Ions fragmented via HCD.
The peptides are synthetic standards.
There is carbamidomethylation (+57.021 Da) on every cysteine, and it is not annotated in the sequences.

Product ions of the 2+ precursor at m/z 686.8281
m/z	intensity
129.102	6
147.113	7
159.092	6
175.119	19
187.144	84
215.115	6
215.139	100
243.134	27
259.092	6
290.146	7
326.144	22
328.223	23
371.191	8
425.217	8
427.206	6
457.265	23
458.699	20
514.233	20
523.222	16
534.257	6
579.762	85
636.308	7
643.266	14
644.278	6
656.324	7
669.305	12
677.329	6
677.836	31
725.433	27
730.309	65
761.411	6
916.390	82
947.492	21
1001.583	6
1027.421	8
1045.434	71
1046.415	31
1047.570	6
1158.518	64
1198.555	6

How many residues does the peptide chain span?
Number of residues: 11.

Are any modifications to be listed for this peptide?
Modifications to report: none.

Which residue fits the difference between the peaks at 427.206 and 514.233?
A gap of 87.027 fits serine (S), residue mass 87.032.

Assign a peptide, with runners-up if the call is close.
TIIEWSESHDR (prob. 99%)

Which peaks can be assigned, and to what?
175.119: y1, 290.146: y2, 427.206: y3, 514.233: y4, 730.309: y6, 916.390: y7, 458.699: y7^2, 1045.434: y8, 523.222: y8^2, 1158.518: y9, 579.762: y9^2, 636.308: y10^2, 215.139: b2, 328.223: b3, 457.265: b4, 1027.421: y8-18, 187.144: a2, 243.134: int IE, 159.092: imm W

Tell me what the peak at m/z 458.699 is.
m/z: 458.699 | Ion: y7^2 | Description: the last 7 residues (WSESHDR), charge 2+

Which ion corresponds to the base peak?
The ion b2 accounts for m/z 215.139: the first 2 residues (TI), charge 1+.

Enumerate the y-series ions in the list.
y1, y2, y3, y4, y6, y7, y8, y9 and y10.

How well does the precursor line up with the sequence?
The computed m/z is 686.8282; the error is therefore -0.2 ppm.